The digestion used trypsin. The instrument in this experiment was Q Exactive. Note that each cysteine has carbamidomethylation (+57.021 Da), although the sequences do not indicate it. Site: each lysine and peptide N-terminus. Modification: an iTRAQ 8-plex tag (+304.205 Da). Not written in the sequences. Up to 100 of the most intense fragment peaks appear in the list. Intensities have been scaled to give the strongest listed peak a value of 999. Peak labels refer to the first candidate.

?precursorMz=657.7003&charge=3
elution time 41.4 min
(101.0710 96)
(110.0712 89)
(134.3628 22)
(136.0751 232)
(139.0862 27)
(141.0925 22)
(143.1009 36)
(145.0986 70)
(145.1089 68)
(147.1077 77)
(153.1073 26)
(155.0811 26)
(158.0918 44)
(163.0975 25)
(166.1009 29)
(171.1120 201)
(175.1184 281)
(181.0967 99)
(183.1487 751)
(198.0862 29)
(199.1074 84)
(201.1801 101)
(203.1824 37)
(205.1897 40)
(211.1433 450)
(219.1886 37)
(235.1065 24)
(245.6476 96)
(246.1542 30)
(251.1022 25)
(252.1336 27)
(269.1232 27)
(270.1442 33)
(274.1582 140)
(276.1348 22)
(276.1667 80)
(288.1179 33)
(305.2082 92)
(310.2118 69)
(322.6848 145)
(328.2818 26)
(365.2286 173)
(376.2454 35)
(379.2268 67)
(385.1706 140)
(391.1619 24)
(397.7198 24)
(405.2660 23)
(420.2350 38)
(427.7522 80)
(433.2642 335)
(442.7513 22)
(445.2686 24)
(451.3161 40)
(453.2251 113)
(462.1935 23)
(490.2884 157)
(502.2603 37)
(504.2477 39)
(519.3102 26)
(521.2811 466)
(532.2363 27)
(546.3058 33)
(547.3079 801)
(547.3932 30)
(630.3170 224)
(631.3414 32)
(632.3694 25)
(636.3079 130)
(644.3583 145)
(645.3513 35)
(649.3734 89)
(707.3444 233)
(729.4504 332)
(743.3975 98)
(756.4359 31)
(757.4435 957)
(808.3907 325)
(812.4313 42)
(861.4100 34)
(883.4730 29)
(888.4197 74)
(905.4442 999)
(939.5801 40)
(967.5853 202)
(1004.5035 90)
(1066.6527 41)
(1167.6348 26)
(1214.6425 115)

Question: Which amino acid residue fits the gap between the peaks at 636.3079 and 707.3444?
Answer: Here the gap is 71.0365, a match for alanine (A) with its residue mass of 71.0371.

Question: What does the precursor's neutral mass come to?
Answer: Applying (m/z − 1.00728) × 3 yields 1970.079 Da.

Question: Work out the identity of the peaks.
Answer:
175.1184	y1 +R
246.1542	y2 +A
521.2811	y4 +FQ
636.3079	y5 +D
707.3444	y6 +A
808.3907	y7 +T
905.4442	y8 +P
453.2251	y8^2
1004.5035	y9 +V
1214.6425	y11 +PI
433.2642	b1 +Q
490.2884	b2 +G
547.3079	b3 +G
644.3583	b4 +P
757.4435	b5 +I
967.5853	b7 +PI
1066.6527	b8 +V
158.0918	y1-17
504.2477	y4-17
888.4197	y8-17
519.3102	a3
729.4504	a5
155.0811	int(GP)
171.1120	int(PT-28)
181.0967	int(PT-18)
183.1487	int(PI-28)
199.1074	int(PT)
211.1433	int(PI)
252.1336	int(PTA-18)
270.1442	int(PTA)
276.1348	int(FQ)
288.1179	int(TAD)
310.2118	int(PIV)
385.1706	int(PTAD)
391.1619	int(DFQ)
462.1935	int(ADFQ)
532.2363	int(PTADF)
101.0710	imm Q

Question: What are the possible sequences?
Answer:
1. QGGPIPIVPTADFQAR, probability 99%

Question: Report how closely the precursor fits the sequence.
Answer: Using the theoretical m/z of 657.7037, one obtains an error of -5.1 ppm.